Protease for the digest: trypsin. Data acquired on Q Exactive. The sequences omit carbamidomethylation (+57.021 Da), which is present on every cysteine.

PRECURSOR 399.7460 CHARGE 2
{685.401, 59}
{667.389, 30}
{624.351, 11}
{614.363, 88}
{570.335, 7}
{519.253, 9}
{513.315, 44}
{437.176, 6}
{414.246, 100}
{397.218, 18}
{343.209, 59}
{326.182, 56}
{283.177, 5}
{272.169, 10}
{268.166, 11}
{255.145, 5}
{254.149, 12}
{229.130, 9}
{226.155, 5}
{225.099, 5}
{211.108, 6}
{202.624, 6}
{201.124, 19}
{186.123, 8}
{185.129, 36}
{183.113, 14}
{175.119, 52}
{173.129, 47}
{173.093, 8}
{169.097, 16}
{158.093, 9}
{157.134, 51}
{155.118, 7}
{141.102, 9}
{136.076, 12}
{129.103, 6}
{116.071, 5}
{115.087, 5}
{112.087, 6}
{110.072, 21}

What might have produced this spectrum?
IATVAPAR 99%

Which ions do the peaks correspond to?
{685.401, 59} y7+
{667.389, 30} y7-H2O+
{624.351, 11} none
{614.363, 88} y6+
{570.335, 7} none
{519.253, 9} none
{513.315, 44} y5+
{437.176, 6} none
{414.246, 100} y4+
{397.218, 18} y4-NH3+
{343.209, 59} y3+
{326.182, 56} y3-NH3+
{283.177, 5} none
{272.169, 10} none
{268.166, 11} b3-H2O+
{255.145, 5} none
{254.149, 12} none
{229.130, 9} y2-NH3+
{226.155, 5} none
{225.099, 5} none
{211.108, 6} none
{202.624, 6} none
{201.124, 19} internal TV
{186.123, 8} none
{185.129, 36} b2+
{183.113, 14} internal TV-H2O
{175.119, 52} y1+
{173.129, 47} internal TV-CO
{173.093, 8} internal AT
{169.097, 16} internal AP
{158.093, 9} y1-NH3+
{157.134, 51} a2+
{155.118, 7} none
{141.102, 9} internal AP-CO
{136.076, 12} none
{129.103, 6} none
{116.071, 5} none
{115.087, 5} none
{112.087, 6} immonium R-NH3
{110.072, 21} none

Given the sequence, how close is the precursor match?
Computed m/z 399.7452, giving +1.9 ppm error.